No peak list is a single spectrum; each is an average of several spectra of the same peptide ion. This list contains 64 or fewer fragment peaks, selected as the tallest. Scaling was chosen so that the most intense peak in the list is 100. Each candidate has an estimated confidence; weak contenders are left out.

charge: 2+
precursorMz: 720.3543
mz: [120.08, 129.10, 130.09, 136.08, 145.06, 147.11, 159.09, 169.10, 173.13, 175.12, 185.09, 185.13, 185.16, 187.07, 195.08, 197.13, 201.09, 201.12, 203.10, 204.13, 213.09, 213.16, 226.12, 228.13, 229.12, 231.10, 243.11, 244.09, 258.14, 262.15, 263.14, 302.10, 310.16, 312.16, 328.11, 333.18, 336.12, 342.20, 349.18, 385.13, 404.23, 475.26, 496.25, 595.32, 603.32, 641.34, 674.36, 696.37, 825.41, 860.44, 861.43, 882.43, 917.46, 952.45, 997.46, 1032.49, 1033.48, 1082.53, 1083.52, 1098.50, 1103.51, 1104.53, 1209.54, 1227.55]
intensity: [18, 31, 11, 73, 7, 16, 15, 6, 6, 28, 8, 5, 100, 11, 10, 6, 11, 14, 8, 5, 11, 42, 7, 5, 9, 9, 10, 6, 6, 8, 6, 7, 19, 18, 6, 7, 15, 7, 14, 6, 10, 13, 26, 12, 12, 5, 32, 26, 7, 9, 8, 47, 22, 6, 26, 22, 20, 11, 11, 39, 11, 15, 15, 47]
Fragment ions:
mz,ion
175.12,y1
349.18,y3
496.25,y4
595.32,y5
696.37,y6
825.41,y7
882.43,y8
997.46,y9
1098.50,y10
1227.55,y11
213.16,b2
342.20,b3
1209.54,y11-18
185.16,a2
173.13,internal TV-28
187.07,internal GE
201.12,internal TV
203.10,internal ET-28
213.09,internal ET-18
229.12,internal VE
231.10,internal ET
302.10,internal DGE
120.08,F immonium
Ranking:
1. LVETDGETVFSSR	99%
Intensity explained: 50%
Protein's organism: Escherichia coli
Residues whose order the peaks leave open: L1-V2

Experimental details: The sample was sourced from Escherichia coli. Acquired with HCD fragmentation.